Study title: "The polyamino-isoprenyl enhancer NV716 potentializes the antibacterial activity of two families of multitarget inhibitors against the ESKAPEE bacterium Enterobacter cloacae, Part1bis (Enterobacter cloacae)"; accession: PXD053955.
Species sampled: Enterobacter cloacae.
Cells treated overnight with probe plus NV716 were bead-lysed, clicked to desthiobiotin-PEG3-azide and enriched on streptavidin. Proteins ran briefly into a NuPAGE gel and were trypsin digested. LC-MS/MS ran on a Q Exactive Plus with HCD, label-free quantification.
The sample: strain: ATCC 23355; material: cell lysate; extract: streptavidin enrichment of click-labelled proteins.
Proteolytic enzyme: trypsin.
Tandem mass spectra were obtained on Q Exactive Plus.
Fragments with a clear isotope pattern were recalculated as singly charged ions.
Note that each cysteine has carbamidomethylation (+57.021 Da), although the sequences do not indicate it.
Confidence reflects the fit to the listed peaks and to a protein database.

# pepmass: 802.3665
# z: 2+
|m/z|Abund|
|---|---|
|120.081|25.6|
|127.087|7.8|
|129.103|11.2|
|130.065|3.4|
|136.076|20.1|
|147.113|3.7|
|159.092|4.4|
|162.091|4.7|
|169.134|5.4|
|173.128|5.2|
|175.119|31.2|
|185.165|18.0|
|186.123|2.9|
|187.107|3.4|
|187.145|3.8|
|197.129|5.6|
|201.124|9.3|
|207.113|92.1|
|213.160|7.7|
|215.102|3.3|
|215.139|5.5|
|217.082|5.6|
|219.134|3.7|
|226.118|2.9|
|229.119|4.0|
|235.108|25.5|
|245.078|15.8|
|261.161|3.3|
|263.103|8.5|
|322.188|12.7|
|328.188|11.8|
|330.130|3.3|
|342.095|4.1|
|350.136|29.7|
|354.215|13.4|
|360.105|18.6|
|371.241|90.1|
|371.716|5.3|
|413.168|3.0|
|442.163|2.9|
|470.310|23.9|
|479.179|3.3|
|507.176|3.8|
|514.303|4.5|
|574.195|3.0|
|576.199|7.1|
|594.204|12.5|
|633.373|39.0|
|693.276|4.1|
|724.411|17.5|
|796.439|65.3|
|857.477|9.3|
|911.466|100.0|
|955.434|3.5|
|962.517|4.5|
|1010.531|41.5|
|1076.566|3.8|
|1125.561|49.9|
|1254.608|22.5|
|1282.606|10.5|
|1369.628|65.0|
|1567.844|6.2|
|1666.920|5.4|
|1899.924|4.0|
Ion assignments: 175.119 y1 +R | 371.241 y3 +PV | 470.310 y4 +V | 633.373 y5 +Y | 796.439 y6 +Y | 911.466 y7 +D | 1010.531 y8 +V | 1125.561 y9 +D | 1254.608 y10 +E | 1369.628 y11 +D | 235.108 b2 +SF | 350.136 b3 +D | 479.179 b4 +E | 594.204 b5 +D | 693.276 b6 +V | 354.215 y3-NH3 | 576.199 b5-H2O | 207.113 a2 | 169.134 int(VP-CO) | 187.107 int(DV-CO) | 197.129 int(VP) | 215.102 int(DV) | 217.082 int(DE-CO) | 245.078 int(DE) | 263.103 int(FD) | 330.130 int(DVD) | 342.095 int(DED-H2O) | 360.105 int(DED) | 442.163 int(DYY) | 507.176 int(FDED) | 120.081 imm(F) | 136.076 imm(Y)
Matches:
* SFDEDVDYYVPVR, probability 99%
Elemental formula: C73H102N16O25 | Precursor error: -1.1 ppm | Neutral mass: 1602.718 Da | Order not shown by the fragments: S1-F2, P11-V12